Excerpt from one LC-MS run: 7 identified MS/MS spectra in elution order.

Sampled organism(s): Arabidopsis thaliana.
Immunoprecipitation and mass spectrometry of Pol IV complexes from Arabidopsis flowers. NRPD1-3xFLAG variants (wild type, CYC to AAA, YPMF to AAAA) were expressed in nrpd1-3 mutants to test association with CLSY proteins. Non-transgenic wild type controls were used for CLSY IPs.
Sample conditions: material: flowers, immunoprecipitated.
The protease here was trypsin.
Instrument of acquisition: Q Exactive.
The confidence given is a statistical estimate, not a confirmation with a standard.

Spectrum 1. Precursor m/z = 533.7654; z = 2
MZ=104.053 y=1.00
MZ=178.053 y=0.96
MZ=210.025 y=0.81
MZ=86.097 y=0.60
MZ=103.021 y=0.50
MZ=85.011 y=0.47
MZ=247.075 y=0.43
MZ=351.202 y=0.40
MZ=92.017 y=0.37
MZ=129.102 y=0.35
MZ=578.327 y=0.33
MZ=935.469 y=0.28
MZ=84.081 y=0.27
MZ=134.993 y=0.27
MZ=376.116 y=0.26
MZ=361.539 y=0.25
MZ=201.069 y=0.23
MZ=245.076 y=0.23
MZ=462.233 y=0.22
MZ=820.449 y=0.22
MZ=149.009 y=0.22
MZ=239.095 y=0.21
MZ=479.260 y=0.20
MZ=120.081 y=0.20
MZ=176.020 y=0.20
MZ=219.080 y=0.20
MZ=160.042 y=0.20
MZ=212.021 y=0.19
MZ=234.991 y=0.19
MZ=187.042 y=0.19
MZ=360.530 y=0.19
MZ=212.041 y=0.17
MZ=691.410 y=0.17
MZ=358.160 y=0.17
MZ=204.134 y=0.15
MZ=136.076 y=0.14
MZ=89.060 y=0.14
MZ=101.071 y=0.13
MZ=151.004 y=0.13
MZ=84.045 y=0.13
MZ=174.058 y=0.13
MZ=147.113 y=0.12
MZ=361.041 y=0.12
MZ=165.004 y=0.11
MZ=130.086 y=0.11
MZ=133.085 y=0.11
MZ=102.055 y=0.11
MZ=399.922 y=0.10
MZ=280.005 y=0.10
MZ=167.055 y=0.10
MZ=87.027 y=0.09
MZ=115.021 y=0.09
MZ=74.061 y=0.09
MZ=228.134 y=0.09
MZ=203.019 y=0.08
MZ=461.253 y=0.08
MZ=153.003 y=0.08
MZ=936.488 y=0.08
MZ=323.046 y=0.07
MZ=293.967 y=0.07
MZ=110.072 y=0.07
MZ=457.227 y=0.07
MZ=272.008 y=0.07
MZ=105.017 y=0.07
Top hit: MDELVQFGK
Probability correct: 0.99
Precursor mass error: -0.2 ppm | Intensity explained: 42%
Matched peaks:
MZ=104.053 y=1.00 annotation=imm M
MZ=178.053 y=0.96 annotation=?
MZ=210.025 y=0.81 annotation=?
MZ=86.097 y=0.60 annotation=imm L/I
MZ=103.021 y=0.50 annotation=?
MZ=85.011 y=0.47 annotation=?
MZ=247.075 y=0.43 annotation=b2+
MZ=351.202 y=0.40 annotation=y3+
MZ=92.017 y=0.37 annotation=?
MZ=129.102 y=0.35 annotation=y1-H2O+
MZ=578.327 y=0.33 annotation=y5+
MZ=935.469 y=0.28 annotation=?
MZ=84.081 y=0.27 annotation=imm K-NH3
MZ=134.993 y=0.27 annotation=?
MZ=376.116 y=0.26 annotation=b3+
MZ=361.539 y=0.25 annotation=?
MZ=201.069 y=0.23 annotation=?
MZ=245.076 y=0.23 annotation=?
MZ=462.233 y=0.22 annotation=y4-NH3+
MZ=820.449 y=0.22 annotation=y7+
MZ=149.009 y=0.22 annotation=?
MZ=239.095 y=0.21 annotation=?
MZ=479.260 y=0.20 annotation=y4+
MZ=120.081 y=0.20 annotation=imm F
MZ=176.020 y=0.20 annotation=?
MZ=219.080 y=0.20 annotation=a2+
MZ=160.042 y=0.20 annotation=?
MZ=212.021 y=0.19 annotation=?
MZ=234.991 y=0.19 annotation=?
MZ=187.042 y=0.19 annotation=?
MZ=360.530 y=0.19 annotation=?
MZ=212.041 y=0.17 annotation=?
MZ=691.410 y=0.17 annotation=y6+
MZ=358.160 y=0.17 annotation=int. DEL
MZ=204.134 y=0.15 annotation=y2+
MZ=136.076 y=0.14 annotation=?
MZ=89.060 y=0.14 annotation=?
MZ=101.071 y=0.13 annotation=imm Q
MZ=151.004 y=0.13 annotation=?
MZ=84.045 y=0.13 annotation=imm E-H2O
MZ=174.058 y=0.13 annotation=?
MZ=147.113 y=0.12 annotation=y1+
MZ=361.041 y=0.12 annotation=?
MZ=165.004 y=0.11 annotation=?
MZ=130.086 y=0.11 annotation=y1-NH3+
MZ=133.085 y=0.11 annotation=?
MZ=102.055 y=0.11 annotation=imm E
MZ=399.922 y=0.10 annotation=?
MZ=280.005 y=0.10 annotation=?
MZ=167.055 y=0.10 annotation=?
MZ=87.027 y=0.09 annotation=?
MZ=115.021 y=0.09 annotation=?
MZ=74.061 y=0.09 annotation=?
MZ=228.134 y=0.09 annotation=?
MZ=203.019 y=0.08 annotation=?
MZ=461.253 y=0.08 annotation=y4-H2O+
MZ=153.003 y=0.08 annotation=?
MZ=936.488 y=0.08 annotation=?
MZ=323.046 y=0.07 annotation=?
MZ=293.967 y=0.07 annotation=?
MZ=110.072 y=0.07 annotation=?
MZ=457.227 y=0.07 annotation=int. DELV
MZ=272.008 y=0.07 annotation=?
MZ=105.017 y=0.07 annotation=?

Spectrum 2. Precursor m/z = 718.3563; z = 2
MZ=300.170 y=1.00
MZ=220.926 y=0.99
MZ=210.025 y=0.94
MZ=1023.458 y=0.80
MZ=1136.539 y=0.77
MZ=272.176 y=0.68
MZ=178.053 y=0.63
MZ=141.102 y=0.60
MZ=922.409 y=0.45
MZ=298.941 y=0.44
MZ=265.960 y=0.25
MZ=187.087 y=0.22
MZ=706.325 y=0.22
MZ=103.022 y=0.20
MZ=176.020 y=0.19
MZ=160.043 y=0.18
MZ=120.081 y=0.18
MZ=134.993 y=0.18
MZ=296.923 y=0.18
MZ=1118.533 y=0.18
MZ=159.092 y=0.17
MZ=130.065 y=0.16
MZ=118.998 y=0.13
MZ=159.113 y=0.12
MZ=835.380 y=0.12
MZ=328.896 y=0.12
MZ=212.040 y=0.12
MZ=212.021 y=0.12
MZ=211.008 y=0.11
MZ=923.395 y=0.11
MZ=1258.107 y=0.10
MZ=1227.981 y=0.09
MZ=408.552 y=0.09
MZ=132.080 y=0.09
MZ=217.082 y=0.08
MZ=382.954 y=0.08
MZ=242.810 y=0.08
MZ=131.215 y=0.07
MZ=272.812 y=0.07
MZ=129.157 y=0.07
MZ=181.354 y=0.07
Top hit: LWLTSESLRDSE
Probability correct: 0.90
Precursor mass error: -0.7 ppm | Intensity explained: 37%
Matched peaks:
MZ=300.170 y=1.00 annotation=b2+
MZ=220.926 y=0.99 annotation=?
MZ=210.025 y=0.94 annotation=?
MZ=1023.458 y=0.80 annotation=y9+
MZ=1136.539 y=0.77 annotation=y10+
MZ=272.176 y=0.68 annotation=a2+
MZ=178.053 y=0.63 annotation=?
MZ=141.102 y=0.60 annotation=?
MZ=922.409 y=0.45 annotation=y8+
MZ=298.941 y=0.44 annotation=?
MZ=265.960 y=0.25 annotation=?
MZ=187.087 y=0.22 annotation=?
MZ=706.325 y=0.22 annotation=?
MZ=103.022 y=0.20 annotation=?
MZ=176.020 y=0.19 annotation=?
MZ=160.043 y=0.18 annotation=?
MZ=120.081 y=0.18 annotation=?
MZ=134.993 y=0.18 annotation=?
MZ=296.923 y=0.18 annotation=?
MZ=1118.533 y=0.18 annotation=y10-H2O+
MZ=159.092 y=0.17 annotation=imm W
MZ=130.065 y=0.16 annotation=?
MZ=118.998 y=0.13 annotation=?
MZ=159.113 y=0.12 annotation=?
MZ=835.380 y=0.12 annotation=y7+
MZ=328.896 y=0.12 annotation=?
MZ=212.040 y=0.12 annotation=?
MZ=212.021 y=0.12 annotation=?
MZ=211.008 y=0.11 annotation=?
MZ=923.395 y=0.11 annotation=?
MZ=1258.107 y=0.10 annotation=?
MZ=1227.981 y=0.09 annotation=?
MZ=408.552 y=0.09 annotation=?
MZ=132.080 y=0.09 annotation=?
MZ=217.082 y=0.08 annotation=y2-H2O+
MZ=382.954 y=0.08 annotation=?
MZ=242.810 y=0.08 annotation=?
MZ=131.215 y=0.07 annotation=?
MZ=272.812 y=0.07 annotation=?
MZ=129.157 y=0.07 annotation=?
MZ=181.354 y=0.07 annotation=?

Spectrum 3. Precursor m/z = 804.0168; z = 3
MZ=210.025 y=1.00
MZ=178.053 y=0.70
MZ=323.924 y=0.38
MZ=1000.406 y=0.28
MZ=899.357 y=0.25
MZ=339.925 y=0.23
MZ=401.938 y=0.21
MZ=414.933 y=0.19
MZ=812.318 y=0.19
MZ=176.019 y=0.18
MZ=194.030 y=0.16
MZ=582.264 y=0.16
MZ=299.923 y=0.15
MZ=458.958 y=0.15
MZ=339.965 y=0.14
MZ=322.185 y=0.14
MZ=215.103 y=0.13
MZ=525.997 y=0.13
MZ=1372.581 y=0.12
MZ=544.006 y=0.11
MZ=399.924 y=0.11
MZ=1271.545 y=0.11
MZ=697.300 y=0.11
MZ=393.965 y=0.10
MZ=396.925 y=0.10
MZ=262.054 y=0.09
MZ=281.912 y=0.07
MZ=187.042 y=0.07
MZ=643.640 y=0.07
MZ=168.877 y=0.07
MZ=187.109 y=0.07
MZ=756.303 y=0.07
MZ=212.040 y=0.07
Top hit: VDLC[Carbamidomethyl]C[Carbamidomethyl]FDKTGTLTSDDMEFR
Probability correct: 0.90
Precursor mass error: -0.0 ppm | Intensity explained: 25%
Matched peaks:
MZ=210.025 y=1.00 annotation=?
MZ=178.053 y=0.70 annotation=?
MZ=323.924 y=0.38 annotation=?
MZ=1000.406 y=0.28 annotation=y8+
MZ=899.357 y=0.25 annotation=y7+
MZ=339.925 y=0.23 annotation=?
MZ=401.938 y=0.21 annotation=?
MZ=414.933 y=0.19 annotation=?
MZ=812.318 y=0.19 annotation=y6+
MZ=176.019 y=0.18 annotation=?
MZ=194.030 y=0.16 annotation=?
MZ=582.264 y=0.16 annotation=y4+
MZ=299.923 y=0.15 annotation=?
MZ=458.958 y=0.15 annotation=?
MZ=339.965 y=0.14 annotation=?
MZ=322.185 y=0.14 annotation=y2+
MZ=215.103 y=0.13 annotation=b2+
MZ=525.997 y=0.13 annotation=?
MZ=1372.581 y=0.12 annotation=y12+
MZ=544.006 y=0.11 annotation=?
MZ=399.924 y=0.11 annotation=?
MZ=1271.545 y=0.11 annotation=y11+
MZ=697.300 y=0.11 annotation=y5+
MZ=393.965 y=0.10 annotation=?
MZ=396.925 y=0.10 annotation=?
MZ=262.054 y=0.09 annotation=?
MZ=281.912 y=0.07 annotation=?
MZ=187.042 y=0.07 annotation=?
MZ=643.640 y=0.07 annotation=?
MZ=168.877 y=0.07 annotation=?
MZ=187.109 y=0.07 annotation=a2+
MZ=756.303 y=0.07 annotation=?
MZ=212.040 y=0.07 annotation=?

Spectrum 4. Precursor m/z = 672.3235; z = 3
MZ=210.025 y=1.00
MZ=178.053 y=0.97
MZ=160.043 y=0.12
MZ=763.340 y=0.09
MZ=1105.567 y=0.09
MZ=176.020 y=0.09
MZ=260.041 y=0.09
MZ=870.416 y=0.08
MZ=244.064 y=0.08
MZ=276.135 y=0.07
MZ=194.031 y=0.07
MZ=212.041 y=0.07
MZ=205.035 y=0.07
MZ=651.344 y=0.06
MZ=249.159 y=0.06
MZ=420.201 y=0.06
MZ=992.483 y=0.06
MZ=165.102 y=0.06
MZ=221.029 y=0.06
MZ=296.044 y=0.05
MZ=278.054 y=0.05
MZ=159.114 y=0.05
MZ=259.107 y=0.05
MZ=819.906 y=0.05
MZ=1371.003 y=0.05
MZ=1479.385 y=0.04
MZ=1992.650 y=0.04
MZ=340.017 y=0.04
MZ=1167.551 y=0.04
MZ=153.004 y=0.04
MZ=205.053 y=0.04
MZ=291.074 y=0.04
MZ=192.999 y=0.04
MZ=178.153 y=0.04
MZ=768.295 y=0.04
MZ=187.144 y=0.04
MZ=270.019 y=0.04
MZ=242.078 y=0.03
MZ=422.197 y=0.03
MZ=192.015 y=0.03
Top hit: FQTMSDSIITKIDDMGGR
Probability correct: 0.90
Precursor mass error: -0.6 ppm | Intensity explained: 13%
Matched peaks:
MZ=210.025 y=1.00 annotation=?
MZ=178.053 y=0.97 annotation=?
MZ=160.043 y=0.12 annotation=?
MZ=763.340 y=0.09 annotation=y7+
MZ=1105.567 y=0.09 annotation=y10+
MZ=176.020 y=0.09 annotation=?
MZ=260.041 y=0.09 annotation=?
MZ=870.416 y=0.08 annotation=y16++
MZ=244.064 y=0.08 annotation=?
MZ=276.135 y=0.07 annotation=b2+
MZ=194.031 y=0.07 annotation=?
MZ=212.041 y=0.07 annotation=?
MZ=205.035 y=0.07 annotation=?
MZ=651.344 y=0.06 annotation=?
MZ=249.159 y=0.06 annotation=?
MZ=420.201 y=0.06 annotation=y4+
MZ=992.483 y=0.06 annotation=y9+
MZ=165.102 y=0.06 annotation=?
MZ=221.029 y=0.06 annotation=?
MZ=296.044 y=0.05 annotation=?
MZ=278.054 y=0.05 annotation=?
MZ=159.114 y=0.05 annotation=?
MZ=259.107 y=0.05 annotation=b2-NH3+
MZ=819.906 y=0.05 annotation=y15++
MZ=1371.003 y=0.05 annotation=?
MZ=1479.385 y=0.04 annotation=?
MZ=1992.650 y=0.04 annotation=?
MZ=340.017 y=0.04 annotation=?
MZ=1167.551 y=0.04 annotation=?
MZ=153.004 y=0.04 annotation=?
MZ=205.053 y=0.04 annotation=?
MZ=291.074 y=0.04 annotation=?
MZ=192.999 y=0.04 annotation=?
MZ=178.153 y=0.04 annotation=?
MZ=768.295 y=0.04 annotation=?
MZ=187.144 y=0.04 annotation=?
MZ=270.019 y=0.04 annotation=?
MZ=242.078 y=0.03 annotation=?
MZ=422.197 y=0.03 annotation=?
MZ=192.015 y=0.03 annotation=?

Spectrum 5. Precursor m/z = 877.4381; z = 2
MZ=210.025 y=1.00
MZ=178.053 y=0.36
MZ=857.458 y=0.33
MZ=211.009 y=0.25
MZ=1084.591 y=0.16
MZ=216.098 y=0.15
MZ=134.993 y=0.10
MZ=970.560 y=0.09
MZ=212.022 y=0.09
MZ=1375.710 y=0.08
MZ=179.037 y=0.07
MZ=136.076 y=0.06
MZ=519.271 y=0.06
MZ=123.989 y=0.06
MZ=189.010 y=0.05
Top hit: SQYQYNLPQISWAR
Probability correct: 0.90
Precursor mass error: +1.9 ppm | Intensity explained: 32%
Matched peaks:
MZ=210.025 y=1.00 annotation=?
MZ=178.053 y=0.36 annotation=?
MZ=857.458 y=0.33 annotation=y7+
MZ=211.009 y=0.25 annotation=?
MZ=1084.591 y=0.16 annotation=y9+
MZ=216.098 y=0.15 annotation=b2+
MZ=134.993 y=0.10 annotation=?
MZ=970.560 y=0.09 annotation=y8+
MZ=212.022 y=0.09 annotation=?
MZ=1375.710 y=0.08 annotation=y11+
MZ=179.037 y=0.07 annotation=?
MZ=136.076 y=0.06 annotation=imm Y
MZ=519.271 y=0.06 annotation=y4+
MZ=123.989 y=0.06 annotation=?
MZ=189.010 y=0.05 annotation=?

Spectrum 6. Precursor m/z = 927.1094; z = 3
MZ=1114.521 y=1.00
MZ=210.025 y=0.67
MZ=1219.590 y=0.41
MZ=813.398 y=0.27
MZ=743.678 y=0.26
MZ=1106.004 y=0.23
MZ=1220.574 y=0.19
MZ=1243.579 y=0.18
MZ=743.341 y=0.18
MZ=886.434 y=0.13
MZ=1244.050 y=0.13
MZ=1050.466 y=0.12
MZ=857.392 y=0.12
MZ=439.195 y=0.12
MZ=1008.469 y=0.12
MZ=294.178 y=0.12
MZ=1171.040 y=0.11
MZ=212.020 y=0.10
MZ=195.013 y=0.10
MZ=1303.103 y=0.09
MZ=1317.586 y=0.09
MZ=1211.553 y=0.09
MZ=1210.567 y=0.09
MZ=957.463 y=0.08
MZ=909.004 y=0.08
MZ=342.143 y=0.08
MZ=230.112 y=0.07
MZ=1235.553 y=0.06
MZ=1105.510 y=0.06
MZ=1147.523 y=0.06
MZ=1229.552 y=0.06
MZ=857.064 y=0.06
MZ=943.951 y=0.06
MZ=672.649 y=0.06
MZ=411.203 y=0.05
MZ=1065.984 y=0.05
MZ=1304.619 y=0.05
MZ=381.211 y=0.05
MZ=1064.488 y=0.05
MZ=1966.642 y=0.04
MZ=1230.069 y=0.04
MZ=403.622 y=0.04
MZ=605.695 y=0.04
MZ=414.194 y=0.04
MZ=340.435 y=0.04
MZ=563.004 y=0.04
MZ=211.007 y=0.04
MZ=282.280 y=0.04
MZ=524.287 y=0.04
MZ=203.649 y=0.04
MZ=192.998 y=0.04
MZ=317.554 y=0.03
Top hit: [Gln->pyro-Glu]-QVMPLPDEDVFRFERENAGNASFK
Probability correct: 0.90
Precursor mass error: -0.3 ppm | Intensity explained: 47%
Matched peaks:
MZ=1114.521 y=1.00 annotation=y19++
MZ=210.025 y=0.67 annotation=?
MZ=1219.590 y=0.41 annotation=y21++
MZ=813.398 y=0.27 annotation=?
MZ=743.678 y=0.26 annotation=?
MZ=1106.004 y=0.23 annotation=y19-NH3++
MZ=1220.574 y=0.19 annotation=?
MZ=1243.579 y=0.18 annotation=b22++
MZ=743.341 y=0.18 annotation=?
MZ=886.434 y=0.13 annotation=y15++
MZ=1244.050 y=0.13 annotation=?
MZ=1050.466 y=0.12 annotation=?
MZ=857.392 y=0.12 annotation=y22+++ 13C
MZ=439.195 y=0.12 annotation=b4+
MZ=1008.469 y=0.12 annotation=y17++
MZ=294.178 y=0.12 annotation=y2+
MZ=1171.040 y=0.11 annotation=y20++
MZ=212.020 y=0.10 annotation=?
MZ=195.013 y=0.10 annotation=?
MZ=1303.103 y=0.09 annotation=?
MZ=1317.586 y=0.09 annotation=?
MZ=1211.553 y=0.09 annotation=?
MZ=1210.567 y=0.09 annotation=y21-H2O++
MZ=957.463 y=0.08 annotation=?
MZ=909.004 y=0.08 annotation=?
MZ=342.143 y=0.08 annotation=b3+
MZ=230.112 y=0.07 annotation=?
MZ=1235.553 y=0.06 annotation=?
MZ=1105.510 y=0.06 annotation=y19-H2O++
MZ=1147.523 y=0.06 annotation=?
MZ=1229.552 y=0.06 annotation=?
MZ=857.064 y=0.06 annotation=y22+++
MZ=943.951 y=0.06 annotation=y16++
MZ=672.649 y=0.06 annotation=?
MZ=411.203 y=0.05 annotation=a4+
MZ=1065.984 y=0.05 annotation=y18++
MZ=1304.619 y=0.05 annotation=?
MZ=381.211 y=0.05 annotation=y3+
MZ=1064.488 y=0.05 annotation=?
MZ=1966.642 y=0.04 annotation=?
MZ=1230.069 y=0.04 annotation=?
MZ=403.622 y=0.04 annotation=?
MZ=605.695 y=0.04 annotation=?
MZ=414.194 y=0.04 annotation=?
MZ=340.435 y=0.04 annotation=?
MZ=563.004 y=0.04 annotation=?
MZ=211.007 y=0.04 annotation=?
MZ=282.280 y=0.04 annotation=?
MZ=524.287 y=0.04 annotation=?
MZ=203.649 y=0.04 annotation=?
MZ=192.998 y=0.04 annotation=?
MZ=317.554 y=0.03 annotation=?

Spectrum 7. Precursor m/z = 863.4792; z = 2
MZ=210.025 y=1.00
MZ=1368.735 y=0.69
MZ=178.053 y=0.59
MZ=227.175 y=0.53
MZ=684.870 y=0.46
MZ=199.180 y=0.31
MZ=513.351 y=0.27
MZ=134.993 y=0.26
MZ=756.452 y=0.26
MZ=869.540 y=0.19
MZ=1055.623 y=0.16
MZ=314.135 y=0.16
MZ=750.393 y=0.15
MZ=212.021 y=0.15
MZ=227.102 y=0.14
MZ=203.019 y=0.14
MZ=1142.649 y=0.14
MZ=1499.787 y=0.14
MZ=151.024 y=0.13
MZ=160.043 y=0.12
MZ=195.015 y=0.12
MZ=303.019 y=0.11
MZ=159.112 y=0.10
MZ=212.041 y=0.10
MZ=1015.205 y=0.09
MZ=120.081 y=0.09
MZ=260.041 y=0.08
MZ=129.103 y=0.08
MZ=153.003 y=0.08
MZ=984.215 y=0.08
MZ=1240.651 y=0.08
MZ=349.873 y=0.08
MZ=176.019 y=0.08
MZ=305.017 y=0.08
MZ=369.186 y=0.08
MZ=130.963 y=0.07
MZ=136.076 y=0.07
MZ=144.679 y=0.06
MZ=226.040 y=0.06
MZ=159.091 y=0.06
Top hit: ILMPESWIGWPLRK
Probability correct: 0.99
Precursor mass error: +0.1 ppm | Intensity explained: 49%
Matched peaks:
MZ=210.025 y=1.00 annotation=?
MZ=1368.735 y=0.69 annotation=y11+
MZ=178.053 y=0.59 annotation=?
MZ=227.175 y=0.53 annotation=b2+
MZ=684.870 y=0.46 annotation=y11++
MZ=199.180 y=0.31 annotation=a2+
MZ=513.351 y=0.27 annotation=y4+
MZ=134.993 y=0.26 annotation=?
MZ=756.452 y=0.26 annotation=y6+
MZ=869.540 y=0.19 annotation=y7+
MZ=1055.623 y=0.16 annotation=y8+
MZ=314.135 y=0.16 annotation=int. PES
MZ=750.393 y=0.15 annotation=y12++
MZ=212.021 y=0.15 annotation=?
MZ=227.102 y=0.14 annotation=int. PE
MZ=203.019 y=0.14 annotation=?
MZ=1142.649 y=0.14 annotation=y9+
MZ=1499.787 y=0.14 annotation=y12+
MZ=151.024 y=0.13 annotation=?
MZ=160.043 y=0.12 annotation=?
MZ=195.015 y=0.12 annotation=?
MZ=303.019 y=0.11 annotation=?
MZ=159.112 y=0.10 annotation=?
MZ=212.041 y=0.10 annotation=?
MZ=1015.205 y=0.09 annotation=?
MZ=120.081 y=0.09 annotation=?
MZ=260.041 y=0.08 annotation=?
MZ=129.103 y=0.08 annotation=y1-H2O+
MZ=153.003 y=0.08 annotation=?
MZ=984.215 y=0.08 annotation=?
MZ=1240.651 y=0.08 annotation=?
MZ=349.873 y=0.08 annotation=?
MZ=176.019 y=0.08 annotation=?
MZ=305.017 y=0.08 annotation=?
MZ=369.186 y=0.08 annotation=?
MZ=130.963 y=0.07 annotation=?
MZ=136.076 y=0.07 annotation=?
MZ=144.679 y=0.06 annotation=?
MZ=226.040 y=0.06 annotation=?
MZ=159.091 y=0.06 annotation=imm W